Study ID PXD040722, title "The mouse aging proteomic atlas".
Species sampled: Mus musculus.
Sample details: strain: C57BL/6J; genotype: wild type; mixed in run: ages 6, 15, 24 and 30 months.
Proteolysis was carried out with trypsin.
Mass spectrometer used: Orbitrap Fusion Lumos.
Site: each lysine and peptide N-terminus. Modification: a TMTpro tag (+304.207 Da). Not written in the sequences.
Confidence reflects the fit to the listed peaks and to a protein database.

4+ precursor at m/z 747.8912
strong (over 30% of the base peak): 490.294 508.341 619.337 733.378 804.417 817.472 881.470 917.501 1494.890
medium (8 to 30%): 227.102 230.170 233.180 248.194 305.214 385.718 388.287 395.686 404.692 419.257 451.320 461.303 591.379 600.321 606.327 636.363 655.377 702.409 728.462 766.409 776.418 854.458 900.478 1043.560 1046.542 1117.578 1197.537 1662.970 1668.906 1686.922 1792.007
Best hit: NAENAIEALKEYEPEM[Oxidation]GK with an aluminium ion in place of three protons (+23.958 Da); the site is not settled
How sure: high
Ions assigned: y1+ = 451.320, y2+ = 508.341, y3+ = 655.377, y4++ = 404.692, y7+ = 1197.537, b1+ = 419.257, b2+ = 490.294, b3+ = 619.337, b4+ = 733.378, b5+ = 804.417, b6+ = 917.501, b7+ = 1046.542, b8+ = 1117.578, b10+ = 1662.970, b11+ = 1792.007, y3-CH4SO+ = 591.379, y4-H2O++ = 395.686, b6-NH3+ = 900.478, a5+ = 776.418, EP internal = 227.102, KEYE internal = 854.458, intact tag = 305.214